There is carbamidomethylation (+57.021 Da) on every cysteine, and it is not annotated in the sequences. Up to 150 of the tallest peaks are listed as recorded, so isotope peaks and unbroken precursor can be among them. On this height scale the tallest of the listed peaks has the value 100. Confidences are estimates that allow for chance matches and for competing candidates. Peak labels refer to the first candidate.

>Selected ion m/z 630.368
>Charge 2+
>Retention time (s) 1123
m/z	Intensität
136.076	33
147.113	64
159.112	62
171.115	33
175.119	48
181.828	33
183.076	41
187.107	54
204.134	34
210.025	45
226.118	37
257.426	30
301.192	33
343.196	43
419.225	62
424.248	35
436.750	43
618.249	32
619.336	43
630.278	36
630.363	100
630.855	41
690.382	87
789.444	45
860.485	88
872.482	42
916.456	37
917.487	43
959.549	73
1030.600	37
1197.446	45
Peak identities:
147.113: y1
204.134: y2
419.225: y4
619.336: y6
690.382: y7
789.444: y8
860.485: y9
959.549: y10
1030.600: y11
301.192: b3
187.107: y2-NH3
343.196: int TAVA
What it could be:
1. KTAVAVATVTNGK, near certain, 99%
Chemical formula: C54H98N16O18 | Bonds covered: 9 of 12 | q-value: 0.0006 | Observed mass: 1258.721 Da

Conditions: The sample: organism: Plasmodium falciparum. Protease: trypsin. Acquired with HCD fragmentation.